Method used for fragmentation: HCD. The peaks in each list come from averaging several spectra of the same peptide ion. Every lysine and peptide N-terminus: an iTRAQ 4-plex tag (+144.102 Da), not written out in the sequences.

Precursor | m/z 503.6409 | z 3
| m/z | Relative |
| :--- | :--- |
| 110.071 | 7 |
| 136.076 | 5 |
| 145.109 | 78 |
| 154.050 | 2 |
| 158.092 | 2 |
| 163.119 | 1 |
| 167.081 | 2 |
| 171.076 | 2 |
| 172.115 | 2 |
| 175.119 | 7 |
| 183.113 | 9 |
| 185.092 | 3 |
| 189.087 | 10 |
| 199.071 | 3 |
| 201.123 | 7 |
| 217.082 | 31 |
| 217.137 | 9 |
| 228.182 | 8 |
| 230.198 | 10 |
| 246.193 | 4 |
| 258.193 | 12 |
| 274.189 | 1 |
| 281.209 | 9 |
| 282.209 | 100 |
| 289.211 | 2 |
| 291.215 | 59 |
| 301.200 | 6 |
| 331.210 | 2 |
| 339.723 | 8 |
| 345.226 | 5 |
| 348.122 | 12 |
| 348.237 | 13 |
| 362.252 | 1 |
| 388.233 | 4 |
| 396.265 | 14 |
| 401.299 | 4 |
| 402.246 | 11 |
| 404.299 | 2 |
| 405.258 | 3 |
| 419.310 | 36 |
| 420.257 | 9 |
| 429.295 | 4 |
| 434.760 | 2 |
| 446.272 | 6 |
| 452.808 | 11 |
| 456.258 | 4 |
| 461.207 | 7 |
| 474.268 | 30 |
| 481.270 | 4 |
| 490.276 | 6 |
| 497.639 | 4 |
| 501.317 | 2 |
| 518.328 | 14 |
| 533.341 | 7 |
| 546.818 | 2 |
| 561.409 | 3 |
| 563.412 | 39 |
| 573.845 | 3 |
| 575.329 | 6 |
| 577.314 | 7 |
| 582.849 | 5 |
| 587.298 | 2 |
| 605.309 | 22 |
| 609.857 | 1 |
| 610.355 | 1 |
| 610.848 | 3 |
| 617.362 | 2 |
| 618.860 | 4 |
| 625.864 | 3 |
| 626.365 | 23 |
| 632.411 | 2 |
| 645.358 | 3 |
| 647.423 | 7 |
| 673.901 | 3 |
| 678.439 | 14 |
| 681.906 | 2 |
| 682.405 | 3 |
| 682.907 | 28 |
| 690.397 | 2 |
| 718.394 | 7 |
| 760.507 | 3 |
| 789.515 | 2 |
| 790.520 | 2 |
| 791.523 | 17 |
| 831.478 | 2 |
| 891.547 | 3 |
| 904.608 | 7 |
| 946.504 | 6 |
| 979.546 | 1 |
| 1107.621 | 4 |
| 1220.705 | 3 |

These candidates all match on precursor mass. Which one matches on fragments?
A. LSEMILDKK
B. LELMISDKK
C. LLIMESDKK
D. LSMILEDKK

A fits best. b and y ions matched in the spectrum: 20 for A, 10 for B, 10 for C and 12 for D.

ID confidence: 99%
Assigned peaks: 282.209 y2++, 145.109 whole tag, 291.215 y1+, 563.412 y2+, 217.082 int(SE), 474.268 b3+, 626.365 y8++, 605.309 b4+, 791.523 y4+, 518.328 y6++, 678.439 y3+, 396.265 y4++, 258.193 b1+, 348.122 int(SEM), 452.808 y5++, 230.198 a1+, 189.087 int(SE-CO), 339.723 y3++, 904.608 y5+, 461.207 int(SEMI), 577.314 a4+, 718.394 b5+, 446.272 a3+, 946.504 b7+, 582.849 y7++, 345.226 b2+, 388.233 int(DK), 456.258 b3-H2O+, 497.639 precursor-H2O+++, 199.071 int(SE-H2O), 573.845 y7-H2O++, 501.317 int(LDK), 331.210 y3-NH3++, 831.478 b6+, 690.397 a5+, 617.362 y8-H2O++, 587.298 b4-H2O+, 610.355 b8++ isotope, 609.857 b8++, 274.189 y1-NH3+